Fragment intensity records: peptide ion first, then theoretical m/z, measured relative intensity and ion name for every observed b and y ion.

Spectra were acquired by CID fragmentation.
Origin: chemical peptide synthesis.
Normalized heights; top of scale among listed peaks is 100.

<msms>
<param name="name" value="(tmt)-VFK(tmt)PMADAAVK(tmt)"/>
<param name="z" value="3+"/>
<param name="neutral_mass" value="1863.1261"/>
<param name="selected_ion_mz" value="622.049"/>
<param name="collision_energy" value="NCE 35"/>
<peakList>
<peak mz="273.6943" ab="2.3" label="y_3(2+)"/>
<peak mz="329.2386" ab="31.0" label="b_1"/>
<peak mz="366.7263" ab="2.3" label="y_5(2+)"/>
<peak mz="376.2757" ab="98.8" label="y_1"/>
<peak mz="402.2448" ab="3.4" label="y_6(2+)"/>
<peak mz="417.2861" ab="51.7" label="b_3(2+)"/>
<peak mz="465.8125" ab="4.6" label="b_4(2+)"/>
<peak mz="467.7651" ab="2.3" label="y_7(2+)"/>
<peak mz="475.3441" ab="59.8" label="y_2"/>
<peak mz="476.3070" ab="36.8" label="b_2"/>
<peak mz="516.2915" ab="10.3" label="y_8(2+)"/>
<peak mz="531.3327" ab="51.7" label="b_5(2+)"/>
<peak mz="546.3813" ab="39.1" label="y_3"/>
<peak mz="566.8513" ab="64.4" label="b_6(2+)"/>
<peak mz="617.4184" ab="42.5" label="y_4"/>
<peak mz="624.3647" ab="8.0" label="b_7(2+)"/>
<peak mz="659.8833" ab="34.5" label="b_8(2+)"/>
<peak mz="694.9204" ab="21.8" label="y_9(2+)"/>
<peak mz="695.4019" ab="74.7" label="b_9(2+)"/>
<peak mz="732.4453" ab="28.7" label="y_5"/>
<peak mz="744.9361" ab="33.3" label="b_10(2+)"/>
<peak mz="768.4547" ab="100.0" label="y_10(2+)"/>
<peak mz="803.4824" ab="20.7" label="y_6"/>
<peak mz="833.5649" ab="10.3" label="b_3"/>
<peak mz="930.6177" ab="2.3" label="b_4"/>
<peak mz="934.5229" ab="4.6" label="y_7"/>
<peak mz="1031.5757" ab="46.0" label="y_8"/>
<peak mz="1061.6582" ab="3.4" label="b_5"/>
<peak mz="1247.7223" ab="3.4" label="b_7"/>
<peak mz="1318.7594" ab="1.1" label="b_8"/>
</peakList>
</msms>

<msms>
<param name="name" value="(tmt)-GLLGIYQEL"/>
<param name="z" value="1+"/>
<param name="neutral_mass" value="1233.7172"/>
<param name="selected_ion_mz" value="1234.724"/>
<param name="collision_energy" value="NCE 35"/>
<peakList>
<peak mz="400.2757" ab="12.0" label="b_2"/>
<peak mz="513.3598" ab="25.0" label="b_3"/>
<peak mz="570.3813" ab="50.0" label="b_4"/>
<peak mz="683.4653" ab="69.0" label="b_5"/>
<peak mz="835.4560" ab="2.0" label="y_7"/>
<peak mz="846.5287" ab="50.0" label="b_6"/>
<peak mz="948.5400" ab="1.0" label="y_8"/>
<peak mz="974.5872" ab="65.0" label="b_7"/>
<peak mz="1103.6299" ab="100.0" label="b_8"/>
</peakList>
</msms>

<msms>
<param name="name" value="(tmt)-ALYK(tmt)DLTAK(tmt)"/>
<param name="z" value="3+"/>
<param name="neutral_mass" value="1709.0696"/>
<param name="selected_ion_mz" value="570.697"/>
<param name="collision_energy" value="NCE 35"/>
<peakList>
<peak mz="301.2073" ab="7.0" label="b_1"/>
<peak mz="376.2757" ab="8.0" label="y_1"/>
<peak mz="414.2914" ab="7.0" label="b_2"/>
<peak mz="447.3128" ab="12.0" label="y_2"/>
<peak mz="467.8099" ab="8.0" label="b_4(2+)"/>
<peak mz="525.3234" ab="100.0" label="b_5(2+)"/>
<peak mz="548.3605" ab="16.0" label="y_3"/>
<peak mz="577.3547" ab="3.0" label="b_3"/>
<peak mz="581.8654" ab="8.0" label="b_6(2+)"/>
<peak mz="632.3893" ab="12.0" label="b_7(2+)"/>
<peak mz="648.9000" ab="18.0" label="y_7(2+)"/>
<peak mz="661.4446" ab="50.0" label="y_4"/>
<peak mz="667.9078" ab="8.0" label="b_8(2+)"/>
<peak mz="705.4421" ab="14.0" label="y_8(2+)"/>
<peak mz="776.4716" ab="96.0" label="y_5"/>
<peak mz="1049.6395" ab="2.0" label="b_5"/>
</peakList>
</msms>

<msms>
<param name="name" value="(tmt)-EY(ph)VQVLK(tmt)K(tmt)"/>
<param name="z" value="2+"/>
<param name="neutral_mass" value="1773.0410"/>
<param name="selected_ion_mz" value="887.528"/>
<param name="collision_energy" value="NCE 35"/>
<peakList>
<peak mz="359.2128" ab="14.0" label="b_1"/>
<peak mz="376.2757" ab="100.0" label="y_1"/>
<peak mz="473.3467" ab="6.0" label="y_4(2+)"/>
<peak mz="537.3760" ab="11.0" label="y_5(2+)"/>
<peak mz="602.2424" ab="13.0" label="b_2"/>
<peak mz="699.8936" ab="22.0" label="b_7(2+)"/>
<peak mz="701.3109" ab="21.0" label="b_3"/>
<peak mz="708.4250" ab="26.0" label="y_7(2+)"/>
<peak mz="733.5336" ab="82.0" label="y_2"/>
<peak mz="829.3694" ab="59.0" label="b_4"/>
<peak mz="846.6177" ab="73.0" label="y_3"/>
<peak mz="928.4379" ab="69.0" label="b_5"/>
<peak mz="945.6861" ab="31.0" label="y_4"/>
<peak mz="1041.5220" ab="64.0" label="b_6"/>
<peak mz="1073.7446" ab="20.0" label="y_5"/>
<peak mz="1172.8131" ab="20.0" label="y_6"/>
<peak mz="1398.7798" ab="64.0" label="b_7"/>
<peak mz="1415.8428" ab="26.0" label="y_7"/>
</peakList>
</msms>

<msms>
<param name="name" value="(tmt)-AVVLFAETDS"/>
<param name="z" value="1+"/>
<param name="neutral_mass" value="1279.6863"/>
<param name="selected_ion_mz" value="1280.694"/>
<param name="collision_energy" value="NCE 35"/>
<peakList>
<peak mz="400.2757" ab="41.9" label="b_2"/>
<peak mz="499.3441" ab="86.0" label="b_3"/>
<peak mz="612.4282" ab="100.0" label="b_4"/>
<peak mz="759.4966" ab="83.7" label="b_5"/>
<peak mz="830.5338" ab="60.4" label="b_6"/>
<peak mz="959.5764" ab="62.8" label="b_7"/>
<peak mz="1060.6240" ab="18.6" label="b_8"/>
<peak mz="1175.6510" ab="30.2" label="b_9"/>
</peakList>
</msms>

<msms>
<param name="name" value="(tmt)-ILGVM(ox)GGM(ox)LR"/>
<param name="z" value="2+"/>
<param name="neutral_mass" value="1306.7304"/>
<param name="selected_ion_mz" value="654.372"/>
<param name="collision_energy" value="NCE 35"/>
<peakList>
<peak mz="343.2543" ab="100.0" label="b_1"/>
<peak mz="456.3383" ab="60.0" label="b_2"/>
<peak mz="513.3598" ab="20.0" label="b_3"/>
<peak mz="549.2814" ab="20.0" label="y_5"/>
<peak mz="612.4282" ab="60.0" label="b_4"/>
<peak mz="852.4066" ab="60.0" label="y_8"/>
<peak mz="965.4907" ab="80.0" label="y_9"/>
</peakList>
</msms>

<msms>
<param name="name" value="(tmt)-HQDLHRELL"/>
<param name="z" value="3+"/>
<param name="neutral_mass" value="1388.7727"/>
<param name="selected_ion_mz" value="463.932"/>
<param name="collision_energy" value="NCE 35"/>
<peakList>
<peak mz="184.1182" ab="1.0" label="b_1(2+)"/>
<peak mz="245.1860" ab="4.0" label="y_2"/>
<peak mz="248.1475" ab="9.0" label="b_2(2+)"/>
<peak mz="305.6609" ab="54.0" label="b_3(2+)"/>
<peak mz="334.1979" ab="46.0" label="y_5(2+)"/>
<peak mz="362.2030" ab="13.0" label="b_4(2+)"/>
<peak mz="367.2291" ab="24.0" label="b_1"/>
<peak mz="374.2286" ab="2.0" label="y_3"/>
<peak mz="390.7400" ab="100.0" label="y_6(2+)"/>
<peak mz="430.7325" ab="13.0" label="b_5(2+)"/>
<peak mz="448.2534" ab="21.0" label="y_7(2+)"/>
<peak mz="495.2877" ab="5.0" label="b_2"/>
<peak mz="508.7830" ab="6.0" label="b_6(2+)"/>
<peak mz="512.2827" ab="11.0" label="y_8(2+)"/>
<peak mz="530.3297" ab="19.0" label="y_4"/>
<peak mz="573.3043" ab="28.0" label="b_7(2+)"/>
<peak mz="610.3146" ab="92.0" label="b_3"/>
<peak mz="629.8463" ab="52.0" label="b_8(2+)"/>
<peak mz="667.3886" ab="34.0" label="y_5"/>
<peak mz="723.3987" ab="12.0" label="b_4"/>
<peak mz="780.4727" ab="9.0" label="y_6"/>
<peak mz="895.4996" ab="4.0" label="y_7"/>
</peakList>
</msms>

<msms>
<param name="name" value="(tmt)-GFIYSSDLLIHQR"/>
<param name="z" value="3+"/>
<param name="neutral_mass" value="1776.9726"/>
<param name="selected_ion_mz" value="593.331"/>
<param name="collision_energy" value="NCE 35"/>
<peakList>
<peak mz="175.1190" ab="4.0" label="y_1"/>
<peak mz="220.6219" ab="8.0" label="y_3(2+)"/>
<peak mz="277.1639" ab="8.0" label="y_4(2+)"/>
<peak mz="287.1917" ab="2.0" label="b_1"/>
<peak mz="303.1775" ab="22.0" label="y_2"/>
<peak mz="333.7059" ab="9.0" label="y_5(2+)"/>
<peak mz="390.2480" ab="24.0" label="y_6(2+)"/>
<peak mz="434.2601" ab="9.0" label="b_2"/>
<peak mz="440.2365" ab="77.0" label="y_3"/>
<peak mz="447.7614" ab="9.0" label="y_7(2+)"/>
<peak mz="491.2774" ab="24.0" label="y_8(2+)"/>
<peak mz="534.7935" ab="10.0" label="y_9(2+)"/>
<peak mz="547.3442" ab="58.0" label="b_3"/>
<peak mz="553.3205" ab="100.0" label="y_4"/>
<peak mz="616.3251" ab="7.0" label="y_10(2+)"/>
<peak mz="666.4045" ab="72.0" label="y_5"/>
<peak mz="710.4075" ab="49.0" label="b_4"/>
<peak mz="738.4084" ab="35.0" label="b_11(2+)"/>
<peak mz="746.4014" ab="5.0" label="y_12(2+)"/>
<peak mz="779.4886" ab="19.0" label="y_6"/>
<peak mz="797.4395" ab="16.0" label="b_5"/>
<peak mz="802.4377" ab="20.0" label="b_12(2+)"/>
<peak mz="884.4716" ab="5.0" label="b_6"/>
<peak mz="894.5156" ab="11.0" label="y_7"/>
<peak mz="981.5476" ab="9.0" label="y_8"/>
<peak mz="999.4985" ab="62.0" label="b_7"/>
<peak mz="1068.5796" ab="7.0" label="y_9"/>
<peak mz="1112.5825" ab="24.0" label="b_8"/>
<peak mz="1225.6666" ab="10.0" label="b_9"/>
<peak mz="1338.7506" ab="9.0" label="b_10"/>
</peakList>
</msms>

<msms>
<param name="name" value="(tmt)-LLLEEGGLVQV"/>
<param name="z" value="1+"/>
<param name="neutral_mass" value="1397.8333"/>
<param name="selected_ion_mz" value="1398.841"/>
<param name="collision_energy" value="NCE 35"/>
<peakList>
<peak mz="456.3383" ab="5.0" label="b_2"/>
<peak mz="569.4224" ab="7.0" label="b_3"/>
<peak mz="698.4650" ab="15.0" label="b_4"/>
<peak mz="827.5076" ab="21.0" label="b_5"/>
<peak mz="884.5291" ab="11.0" label="b_6"/>
<peak mz="941.5505" ab="29.0" label="b_7"/>
<peak mz="1054.6345" ab="71.0" label="b_8"/>
<peak mz="1056.5935" ab="2.0" label="y_10"/>
<peak mz="1153.7030" ab="100.0" label="b_9"/>
<peak mz="1281.7616" ab="47.0" label="b_10"/>
</peakList>
</msms>

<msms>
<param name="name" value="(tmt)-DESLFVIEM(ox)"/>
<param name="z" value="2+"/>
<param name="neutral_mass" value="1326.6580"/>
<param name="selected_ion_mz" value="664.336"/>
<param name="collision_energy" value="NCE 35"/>
<peakList>
<peak mz="295.0958" ab="29.0" label="y_2"/>
<peak mz="408.1799" ab="43.0" label="y_3"/>
<peak mz="474.2397" ab="2.0" label="b_2"/>
<peak mz="507.2483" ab="14.0" label="y_4"/>
<peak mz="561.2718" ab="2.0" label="b_3"/>
<peak mz="654.3167" ab="13.0" label="y_5"/>
<peak mz="674.3558" ab="14.0" label="b_4"/>
<peak mz="767.4008" ab="1.0" label="y_6"/>
<peak mz="821.4243" ab="25.0" label="b_5"/>
<peak mz="920.4927" ab="98.0" label="b_6"/>
<peak mz="1033.5768" ab="100.0" label="b_7"/>
<peak mz="1162.6193" ab="41.0" label="b_8"/>
</peakList>
</msms>

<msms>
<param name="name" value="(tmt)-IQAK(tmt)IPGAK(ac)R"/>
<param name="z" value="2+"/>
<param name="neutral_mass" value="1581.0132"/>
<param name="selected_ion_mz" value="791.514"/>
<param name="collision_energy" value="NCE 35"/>
<peakList>
<peak mz="342.2136" ab="3.0" label="y_6(2+)"/>
<peak mz="343.2543" ab="24.0" label="b_1"/>
<peak mz="345.2245" ab="3.0" label="y_2"/>
<peak mz="416.2616" ab="3.0" label="y_3"/>
<peak mz="471.3128" ab="27.0" label="b_2"/>
<peak mz="473.2831" ab="8.0" label="y_4"/>
<peak mz="506.8496" ab="15.0" label="b_5(2+)"/>
<peak mz="520.8425" ab="4.0" label="y_7(2+)"/>
<peak mz="542.3500" ab="11.0" label="b_3"/>
<peak mz="555.3760" ab="2.0" label="b_6(2+)"/>
<peak mz="556.3611" ab="6.0" label="y_8(2+)"/>
<peak mz="570.3358" ab="100.0" label="y_5"/>
<peak mz="583.8867" ab="5.0" label="b_7(2+)"/>
<peak mz="619.4053" ab="12.0" label="b_8(2+)"/>
<peak mz="620.3904" ab="27.0" label="y_9(2+)"/>
<peak mz="683.4199" ab="27.0" label="y_6"/>
<peak mz="704.4580" ab="32.0" label="b_9(2+)"/>
<peak mz="899.6078" ab="65.0" label="b_4"/>
<peak mz="1012.6919" ab="82.0" label="b_5"/>
<peak mz="1040.6777" ab="22.0" label="y_7"/>
<peak mz="1109.7446" ab="3.0" label="b_6"/>
<peak mz="1111.7148" ab="30.0" label="y_8"/>
<peak mz="1166.7661" ab="2.0" label="b_7"/>
<peak mz="1237.8032" ab="6.0" label="b_8"/>
<peak mz="1239.7734" ab="43.0" label="y_9"/>
<peak mz="1407.9088" ab="24.0" label="b_9"/>
</peakList>
</msms>

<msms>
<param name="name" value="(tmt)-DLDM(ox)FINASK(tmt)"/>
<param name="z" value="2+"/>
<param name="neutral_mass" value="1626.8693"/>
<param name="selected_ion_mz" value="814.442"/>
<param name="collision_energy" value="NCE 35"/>
<peakList>
<peak mz="345.1971" ab="18.0" label="b_1"/>
<peak mz="376.2757" ab="45.0" label="y_1"/>
<peak mz="458.2812" ab="9.0" label="b_2"/>
<peak mz="463.3078" ab="14.0" label="y_2"/>
<peak mz="528.2915" ab="3.0" label="y_7(2+)"/>
<peak mz="534.3448" ab="17.0" label="y_3"/>
<peak mz="573.3082" ab="100.0" label="b_3"/>
<peak mz="642.3470" ab="2.0" label="y_9(2+)"/>
<peak mz="648.3878" ab="37.0" label="y_4"/>
<peak mz="720.3436" ab="9.0" label="b_4"/>
<peak mz="761.4719" ab="26.0" label="y_5"/>
<peak mz="867.4120" ab="11.0" label="b_5"/>
<peak mz="908.5403" ab="15.0" label="y_6"/>
<peak mz="980.4960" ab="15.0" label="b_6"/>
<peak mz="1055.5757" ab="34.0" label="y_7"/>
<peak mz="1094.5389" ab="10.0" label="b_7"/>
<peak mz="1165.5760" ab="11.0" label="b_8"/>
<peak mz="1170.6027" ab="8.0" label="y_8"/>
<peak mz="1252.6082" ab="11.0" label="b_9"/>
<peak mz="1283.6866" ab="16.0" label="y_9"/>
</peakList>
</msms>

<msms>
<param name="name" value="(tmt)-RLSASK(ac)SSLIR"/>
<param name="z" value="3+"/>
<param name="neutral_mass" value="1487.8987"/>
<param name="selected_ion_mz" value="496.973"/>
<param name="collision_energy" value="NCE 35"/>
<peakList>
<peak mz="175.1190" ab="28.0" label="y_1"/>
<peak mz="193.6393" ab="4.0" label="b_1(2+)"/>
<peak mz="250.1813" ab="2.0" label="b_2(2+)"/>
<peak mz="288.2030" ab="4.0" label="y_2"/>
<peak mz="293.6974" ab="4.0" label="b_3(2+)"/>
<peak mz="329.2159" ab="2.0" label="b_4(2+)"/>
<peak mz="372.7319" ab="4.0" label="b_5(2+)"/>
<peak mz="373.2320" ab="6.0" label="y_6(2+)"/>
<peak mz="386.2713" ab="2.0" label="b_1"/>
<peak mz="401.2871" ab="7.0" label="y_3"/>
<peak mz="416.7480" ab="2.0" label="y_7(2+)"/>
<peak mz="452.2665" ab="2.0" label="y_8(2+)"/>
<peak mz="457.7847" ab="17.0" label="b_6(2+)"/>
<peak mz="488.3191" ab="19.0" label="y_4"/>
<peak mz="501.3007" ab="2.0" label="b_7(2+)"/>
<peak mz="544.8167" ab="34.0" label="b_8(2+)"/>
<peak mz="575.3511" ab="50.0" label="y_5"/>
<peak mz="586.3874" ab="3.0" label="b_3"/>
<peak mz="601.3588" ab="100.0" label="b_9(2+)"/>
<peak mz="657.9008" ab="64.0" label="b_10(2+)"/>
<peak mz="744.4565" ab="11.0" label="b_5"/>
<peak mz="745.4567" ab="13.0" label="y_6"/>
<peak mz="832.4887" ab="8.0" label="y_7"/>
<peak mz="903.5258" ab="3.0" label="y_8"/>
<peak mz="990.5579" ab="2.0" label="y_9"/>
<peak mz="1088.6261" ab="2.0" label="b_8"/>
<peak mz="1201.7102" ab="4.0" label="b_9"/>
</peakList>
</msms>

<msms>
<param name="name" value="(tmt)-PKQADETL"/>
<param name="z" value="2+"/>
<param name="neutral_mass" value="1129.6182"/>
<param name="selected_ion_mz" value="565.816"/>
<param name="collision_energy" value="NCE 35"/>
<peakList>
<peak mz="233.1496" ab="9.0" label="y_2"/>
<peak mz="327.2230" ab="1.0" label="b_1"/>
<peak mz="327.7104" ab="7.0" label="b_4(2+)"/>
<peak mz="362.1922" ab="11.0" label="y_3"/>
<peak mz="385.2239" ab="48.0" label="b_5(2+)"/>
<peak mz="449.7452" ab="33.0" label="b_6(2+)"/>
<peak mz="455.3179" ab="20.0" label="b_2"/>
<peak mz="477.2191" ab="10.0" label="y_4"/>
<peak mz="500.2691" ab="100.0" label="b_7(2+)"/>
<peak mz="548.2562" ab="49.0" label="y_5"/>
<peak mz="583.3765" ab="17.0" label="b_3"/>
<peak mz="654.4136" ab="18.0" label="b_4"/>
<peak mz="676.3148" ab="8.0" label="y_6"/>
<peak mz="769.4406" ab="26.0" label="b_5"/>
<peak mz="898.4832" ab="18.0" label="b_6"/>
</peakList>
</msms>